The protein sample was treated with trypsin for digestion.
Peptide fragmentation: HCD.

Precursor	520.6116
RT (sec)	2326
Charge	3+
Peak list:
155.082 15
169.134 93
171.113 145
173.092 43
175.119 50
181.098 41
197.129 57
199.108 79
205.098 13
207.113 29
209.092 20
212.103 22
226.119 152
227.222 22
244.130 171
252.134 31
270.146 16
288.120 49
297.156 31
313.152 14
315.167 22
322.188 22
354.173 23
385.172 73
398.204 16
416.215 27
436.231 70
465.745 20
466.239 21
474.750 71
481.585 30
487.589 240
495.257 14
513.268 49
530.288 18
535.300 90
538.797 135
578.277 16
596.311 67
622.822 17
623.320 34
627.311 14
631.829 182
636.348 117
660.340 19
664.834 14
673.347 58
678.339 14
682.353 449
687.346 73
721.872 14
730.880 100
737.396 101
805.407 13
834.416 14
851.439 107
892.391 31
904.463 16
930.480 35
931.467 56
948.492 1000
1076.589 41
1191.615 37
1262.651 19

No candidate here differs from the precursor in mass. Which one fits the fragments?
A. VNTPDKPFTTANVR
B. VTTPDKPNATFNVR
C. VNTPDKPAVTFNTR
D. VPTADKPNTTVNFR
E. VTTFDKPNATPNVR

D

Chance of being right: 99%
Explained peaks: 948.492 y8+ | 682.353 y12++ | 487.589 y13+++ | 631.829 y11++ | 244.130 int. DK | 171.113 int. PT-CO | 538.797 y9++ | 636.348 y5+ | 851.439 y7+ | 737.396 y6+ | 730.880 y13++ | 169.134 a2+ | 535.300 y4+ | 199.108 int. PT | 385.172 int. PTAD | 474.750 y8++ | 436.231 y3+ | 596.311 y10++ | 673.347 y12-H2O++ | 197.129 b2+ | 931.467 y8-NH3+ | 175.119 y1+ | 288.120 int. TAD | 513.268 b10++ | 173.092 int. TA | 1076.589 y9+ | 181.098 int. PT-H2O | 1191.615 y10+ | 930.480 y8-H2O+ | 623.320 y11-NH3++ | 252.134 int. PTA-H2O | 416.215 int. TADK | 212.103 int. PN | 315.167 int. ADK | 322.188 y2+ | 465.745 y8-H2O++ | 1262.651 y11+ | 530.288 y9-NH3++ | 622.822 y11-H2O++ | 270.146 int. PTA | 155.082 int. TA-H2O | 627.311 int. PNTTVN | 721.872 y13-H2O++ | 834.416 y7-NH3+ | 313.152 int. PNT